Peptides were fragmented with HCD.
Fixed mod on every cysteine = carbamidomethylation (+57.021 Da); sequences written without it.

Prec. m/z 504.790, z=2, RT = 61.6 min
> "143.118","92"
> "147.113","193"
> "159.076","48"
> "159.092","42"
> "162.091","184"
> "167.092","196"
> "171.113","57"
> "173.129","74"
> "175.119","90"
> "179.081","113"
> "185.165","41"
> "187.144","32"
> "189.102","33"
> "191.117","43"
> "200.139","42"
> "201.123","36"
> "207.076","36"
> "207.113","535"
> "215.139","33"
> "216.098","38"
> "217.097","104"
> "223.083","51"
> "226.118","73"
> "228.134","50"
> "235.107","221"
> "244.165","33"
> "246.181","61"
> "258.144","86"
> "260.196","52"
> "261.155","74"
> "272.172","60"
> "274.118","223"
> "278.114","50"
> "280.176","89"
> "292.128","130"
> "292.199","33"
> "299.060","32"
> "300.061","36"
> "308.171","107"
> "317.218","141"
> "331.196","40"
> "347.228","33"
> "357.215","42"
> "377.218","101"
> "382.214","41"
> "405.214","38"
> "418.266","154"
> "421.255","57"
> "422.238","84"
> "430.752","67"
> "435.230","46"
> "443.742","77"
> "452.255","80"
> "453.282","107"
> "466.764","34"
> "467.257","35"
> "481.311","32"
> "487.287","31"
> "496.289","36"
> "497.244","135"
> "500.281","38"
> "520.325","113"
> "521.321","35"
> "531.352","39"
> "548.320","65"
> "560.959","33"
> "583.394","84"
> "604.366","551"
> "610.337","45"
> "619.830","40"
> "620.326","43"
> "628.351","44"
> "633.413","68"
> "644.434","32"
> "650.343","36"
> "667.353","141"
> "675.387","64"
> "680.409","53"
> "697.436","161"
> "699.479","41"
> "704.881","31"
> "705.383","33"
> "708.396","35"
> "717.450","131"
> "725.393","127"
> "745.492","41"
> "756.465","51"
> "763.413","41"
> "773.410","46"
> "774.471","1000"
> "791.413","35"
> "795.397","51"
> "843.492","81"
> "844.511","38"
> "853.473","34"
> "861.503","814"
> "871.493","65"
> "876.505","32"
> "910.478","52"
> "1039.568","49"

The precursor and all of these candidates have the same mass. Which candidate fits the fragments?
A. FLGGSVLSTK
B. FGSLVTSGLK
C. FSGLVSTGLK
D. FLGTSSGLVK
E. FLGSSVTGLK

Result: C, FSGLVSTGLK.

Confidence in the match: very strong
Peaks accounted for:
- 143.118: int GL-28
- 147.113: y1
- 159.076: int TG
- 171.113: int GL
- 207.113: a2
- 217.097: b2-18
- 235.107: b2
- 258.144: int SGL
- 260.196: y2
- 274.118: b3-18
- 292.128: b3
- 317.218: y3
- 357.215: int SGLV
- 377.218: a4
- 405.214: b4
- 418.266: y4
- 487.287: y5-18
- 604.366: y6
- 717.450: y7
- 756.465: y8-18
- 774.471: y8
- 843.492: y9-18
- 861.503: y9